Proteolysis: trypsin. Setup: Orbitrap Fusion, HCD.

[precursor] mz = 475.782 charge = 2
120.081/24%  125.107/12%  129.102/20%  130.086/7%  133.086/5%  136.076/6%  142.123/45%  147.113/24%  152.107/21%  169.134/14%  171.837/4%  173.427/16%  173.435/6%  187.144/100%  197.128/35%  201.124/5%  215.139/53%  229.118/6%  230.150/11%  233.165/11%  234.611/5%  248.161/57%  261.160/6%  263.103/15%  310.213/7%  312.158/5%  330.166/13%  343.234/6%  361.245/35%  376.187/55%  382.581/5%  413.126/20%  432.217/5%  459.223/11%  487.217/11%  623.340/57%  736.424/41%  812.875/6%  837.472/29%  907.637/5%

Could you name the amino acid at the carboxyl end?
The residue is lysine (K).

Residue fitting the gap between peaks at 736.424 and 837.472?
The separation is 101.048, consistent with threonine (T) at residue mass 101.048.

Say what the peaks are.
147.113 → y1
248.161 → y2
361.245 → y3
623.340 → y5
736.424 → y6
837.472 → y7
215.139 → b2
129.102 → y1-H2O
130.086 → y1-NH3
230.150 → y2-H2O
343.234 → y3-H2O
197.128 → b2-H2O
310.213 → b3-H2O
187.144 → a2
201.124 → int. DL-CO
229.118 → int. DL
233.165 → int. LF-CO
261.160 → int. LF
263.103 → int. FD
312.158 → int. DLT-H2O
330.166 → int. DLT
376.187 → int. LFD
120.081 → imm(F)

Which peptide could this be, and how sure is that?
LTLFDLTK
Confidence in the match: high
Other candidates: n/a

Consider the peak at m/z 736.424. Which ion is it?
For m/z 736.424, the assignment is y6: the last 6 residues (LFDLTK), charge 1+.

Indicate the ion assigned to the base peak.
The peak at m/z 187.144 is a2: the first 2 residues (LT), charge 1+, minus CO.

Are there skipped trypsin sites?
The peptide contains none.

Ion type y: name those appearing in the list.
y1, y2, y3, y5, y6 and y7.